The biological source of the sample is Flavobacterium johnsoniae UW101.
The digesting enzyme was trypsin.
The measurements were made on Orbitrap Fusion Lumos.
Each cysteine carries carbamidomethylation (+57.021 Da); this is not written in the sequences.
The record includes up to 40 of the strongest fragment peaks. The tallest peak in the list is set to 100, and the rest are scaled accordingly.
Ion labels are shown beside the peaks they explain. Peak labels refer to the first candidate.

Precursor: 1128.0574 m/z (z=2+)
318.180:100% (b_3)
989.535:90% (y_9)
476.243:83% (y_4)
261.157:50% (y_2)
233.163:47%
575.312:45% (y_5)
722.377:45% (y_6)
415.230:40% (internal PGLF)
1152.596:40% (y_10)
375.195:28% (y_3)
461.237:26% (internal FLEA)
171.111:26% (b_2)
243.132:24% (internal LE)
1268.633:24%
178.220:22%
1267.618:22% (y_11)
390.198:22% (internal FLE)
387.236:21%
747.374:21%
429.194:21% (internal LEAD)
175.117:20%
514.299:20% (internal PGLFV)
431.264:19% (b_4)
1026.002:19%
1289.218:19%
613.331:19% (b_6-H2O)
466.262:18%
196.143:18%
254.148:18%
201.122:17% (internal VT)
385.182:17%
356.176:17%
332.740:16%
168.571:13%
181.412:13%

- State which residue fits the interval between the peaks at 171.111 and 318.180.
  The distance between the peaks is 147.069, which fits the residue mass of phenylalanine (F), 147.068.

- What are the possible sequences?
  AVFLEADLEDYPGLFVTNNK
Confidence: firm, 99%

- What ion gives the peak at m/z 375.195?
  m/z 375.195 represents y_3, namely the last 3 residues (NNK), charge 1+.

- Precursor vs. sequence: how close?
  m/z calculated: 1128.0652. Resulting error: -6.9 ppm.

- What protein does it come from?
  Candidate alpha-glycosidase Glycoside hydrolase family 97 (Fjoh_4959, A5FA11), residues 204 to 223.